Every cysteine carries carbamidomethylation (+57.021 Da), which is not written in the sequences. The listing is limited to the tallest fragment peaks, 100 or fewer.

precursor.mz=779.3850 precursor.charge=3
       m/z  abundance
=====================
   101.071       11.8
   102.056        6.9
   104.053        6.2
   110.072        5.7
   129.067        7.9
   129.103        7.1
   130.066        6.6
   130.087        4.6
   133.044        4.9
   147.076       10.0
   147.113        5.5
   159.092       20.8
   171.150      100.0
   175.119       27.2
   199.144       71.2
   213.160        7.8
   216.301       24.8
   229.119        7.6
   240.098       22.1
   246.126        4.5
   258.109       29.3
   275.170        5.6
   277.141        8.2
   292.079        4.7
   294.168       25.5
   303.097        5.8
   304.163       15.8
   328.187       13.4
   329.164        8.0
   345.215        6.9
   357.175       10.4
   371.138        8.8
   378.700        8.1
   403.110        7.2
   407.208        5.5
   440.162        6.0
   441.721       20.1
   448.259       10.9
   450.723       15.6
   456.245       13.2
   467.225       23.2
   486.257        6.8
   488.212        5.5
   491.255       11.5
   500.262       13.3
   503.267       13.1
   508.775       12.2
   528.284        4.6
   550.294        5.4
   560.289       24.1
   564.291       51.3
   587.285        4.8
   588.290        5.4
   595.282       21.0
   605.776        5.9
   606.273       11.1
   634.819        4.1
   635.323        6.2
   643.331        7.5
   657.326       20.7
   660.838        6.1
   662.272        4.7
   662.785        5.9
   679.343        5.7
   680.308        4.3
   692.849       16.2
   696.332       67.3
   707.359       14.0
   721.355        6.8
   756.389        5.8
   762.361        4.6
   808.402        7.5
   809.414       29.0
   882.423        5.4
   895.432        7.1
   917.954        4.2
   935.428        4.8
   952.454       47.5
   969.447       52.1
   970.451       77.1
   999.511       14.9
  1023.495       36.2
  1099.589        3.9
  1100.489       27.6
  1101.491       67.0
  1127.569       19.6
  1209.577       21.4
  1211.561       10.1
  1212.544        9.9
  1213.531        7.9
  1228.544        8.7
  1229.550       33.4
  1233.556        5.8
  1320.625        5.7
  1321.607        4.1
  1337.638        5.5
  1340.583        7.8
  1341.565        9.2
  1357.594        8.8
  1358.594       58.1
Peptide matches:
1. HRPHEVGSVQWAGSTFGPMQK - 0.99
Matched intensity: 33%
Bonds covered: 17 of 20
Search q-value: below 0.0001
Source protein: Beta-adducin (ADD2, P35612)
Fragment assignments: 101.071 is imm Q; 102.056 is imm E; 104.053 is imm M; 110.072 is imm H; 129.103 is y1-18; 130.087 is y1-17; 147.113 is y1; 159.092 is imm W; 275.170 is y2; 277.141 is b2-17; 294.168 is b2; 329.164 is b5^2; 378.700 is b6^2; 407.208 is b7^2; 441.721 is b8-18^2; 450.723 is b8^2; 491.255 is b9-18^2; 500.262 is b9^2; 503.267 is y4; 528.284 is b4; 560.289 is y5; 564.291 is b10^2; 657.326 is b5; 692.849 is b12^2; 707.359 is y6; 721.355 is b13^2; 756.389 is b6; 762.361 is y14^2; 808.402 is y7; 882.423 is b8-18; 895.432 is y8; 935.428 is y9-17; 952.454 is y9; 999.511 is b9; 1023.495 is y10; 1127.569 is b10; 1209.577 is y11; 1320.625 is y12-17; 1337.638 is y12
Probably mixed in: VVEQMCITQYER [z=2] - 175.119 is y1; 199.144 is b2; 304.163 is y2; 328.187 is b3; 456.245 is b4; 467.225 is y3; 587.285 is b5; 595.282 is y4; 696.332 is y5; 809.414 is y6; 969.447 is y7; 1100.489 is y8; 1228.544 is y9; 1357.594 is y10

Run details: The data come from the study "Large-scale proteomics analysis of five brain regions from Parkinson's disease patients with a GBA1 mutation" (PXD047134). Sample from Homo sapiens. Conditions of this sample: material: brain tissue; clinical group: idiopathic Parkinson's disease. Proteolysis: trypsin. Fragmentation was carried out by HCD, with Q Exactive HF as the instrument.